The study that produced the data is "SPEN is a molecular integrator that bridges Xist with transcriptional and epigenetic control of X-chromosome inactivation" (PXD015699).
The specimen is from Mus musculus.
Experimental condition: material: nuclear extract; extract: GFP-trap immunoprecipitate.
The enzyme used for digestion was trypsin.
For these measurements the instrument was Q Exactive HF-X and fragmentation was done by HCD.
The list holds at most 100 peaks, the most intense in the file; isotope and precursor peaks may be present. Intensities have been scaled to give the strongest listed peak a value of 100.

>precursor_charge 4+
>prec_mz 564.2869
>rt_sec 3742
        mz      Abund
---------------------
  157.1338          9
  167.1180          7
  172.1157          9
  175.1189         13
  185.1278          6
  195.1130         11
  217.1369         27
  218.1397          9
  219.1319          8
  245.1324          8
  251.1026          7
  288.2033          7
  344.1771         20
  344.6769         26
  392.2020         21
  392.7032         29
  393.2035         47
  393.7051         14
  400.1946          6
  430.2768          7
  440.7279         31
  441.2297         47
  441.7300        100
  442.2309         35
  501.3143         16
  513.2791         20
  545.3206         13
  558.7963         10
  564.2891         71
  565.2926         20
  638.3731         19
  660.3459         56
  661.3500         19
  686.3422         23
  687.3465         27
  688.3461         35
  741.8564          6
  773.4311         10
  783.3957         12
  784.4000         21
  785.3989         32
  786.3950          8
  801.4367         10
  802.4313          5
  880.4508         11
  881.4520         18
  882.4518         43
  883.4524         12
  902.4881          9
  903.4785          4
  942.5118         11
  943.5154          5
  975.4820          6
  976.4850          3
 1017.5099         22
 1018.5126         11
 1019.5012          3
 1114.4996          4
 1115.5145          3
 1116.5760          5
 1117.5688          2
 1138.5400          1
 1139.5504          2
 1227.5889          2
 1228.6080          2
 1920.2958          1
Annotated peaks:
ion	m/z
y1 +R	175.1189
y2 +L	288.2033
y4 +AA	430.2768
y5 +A	501.3143
y6 +H	638.3731
y7 +Y	801.4367
y8 +T	902.4881
y9 +D	1017.5099
y10 +V	1116.5760
y10 2+	558.7963
b3 +NRE	400.1946
b4 +L	513.2791
b5 +F	660.3459
b6 +I	773.4311
b8 +SD	975.4820
prec 4+	564.2891
b5 isotope	661.3500
b8 isotope	976.4850
y9 isotope	1018.5126
Proposed sequence: NRELFISDYVDTYHAAALR
Estimated probability: 0.99
Alternative assignments: none
PTMs: none | Elemental formula: C101H152N28O31 | Mass error: +0.3 ppm | Bond coverage: 14 of 18 | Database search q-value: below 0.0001 | From protein: Arginine-glutamic acid dipeptide repeats protein (Rere, Q80TZ9) | Position in protein: 224-242 | Taxon: Mus musculus